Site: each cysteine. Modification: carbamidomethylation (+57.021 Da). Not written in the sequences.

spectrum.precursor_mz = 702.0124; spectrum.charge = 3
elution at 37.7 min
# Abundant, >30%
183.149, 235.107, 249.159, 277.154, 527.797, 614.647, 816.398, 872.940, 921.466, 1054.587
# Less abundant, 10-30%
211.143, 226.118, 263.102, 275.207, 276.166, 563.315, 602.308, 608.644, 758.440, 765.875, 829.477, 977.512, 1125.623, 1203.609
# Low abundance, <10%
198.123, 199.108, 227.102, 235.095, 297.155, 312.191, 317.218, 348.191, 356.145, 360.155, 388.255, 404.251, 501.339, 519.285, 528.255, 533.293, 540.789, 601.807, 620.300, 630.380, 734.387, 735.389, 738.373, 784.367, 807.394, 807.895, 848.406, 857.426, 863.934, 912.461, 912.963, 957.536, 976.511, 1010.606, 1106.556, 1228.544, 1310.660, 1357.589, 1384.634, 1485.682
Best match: DFPLTGYTEIRYDEEKK (high)
PTMs: none
Calculated mass: 2103.0161 Da
Precursor error: -0.3 ppm
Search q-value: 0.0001
Neutral mass: 2103.015 Da
Order not shown by the fragments: D1-F2, G6-Y7, T8-E9, I10-D13
Marked peaks: y2 at 275.207; y3 at 404.251; y4 at 533.293; y8²⁺ at 540.789; y10 at 1310.660; y12²⁺ at 765.875; y13²⁺ at 816.398; y14²⁺ at 872.940; y15²⁺ at 921.466; y15³⁺ at 614.647; b2 at 263.102; b3 at 360.155; y13-H2O²⁺ at 807.394; y14-H2O²⁺ at 863.934; y15-H2O²⁺ at 912.461; a2 at 235.107; PLT internal at 312.191; y13-H2O²⁺ iso1 at 807.895; y15-H2O²⁺ iso1 at 912.963
Further peaks fit a co-eluting peptide: YLAPQAQELAGLK, 2+, precursor 701.39. Ions: b2 at 277.154; y3 at 317.218; b3 at 348.191; y4 at 388.255; y5 at 501.339; y6 at 630.380; y7 at 758.440; y8 at 829.477; y9 at 957.536; y10 at 1054.587; y11 at 1125.623

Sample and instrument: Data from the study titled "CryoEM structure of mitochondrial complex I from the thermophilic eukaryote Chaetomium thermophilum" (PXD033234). Source species: Thermochaetoides thermophila. Experimental condition: material: purified mitochondrial complex I. The digestion used trypsin. Note that the data were acquired on Orbitrap Fusion Lumos with HCD fragmentation.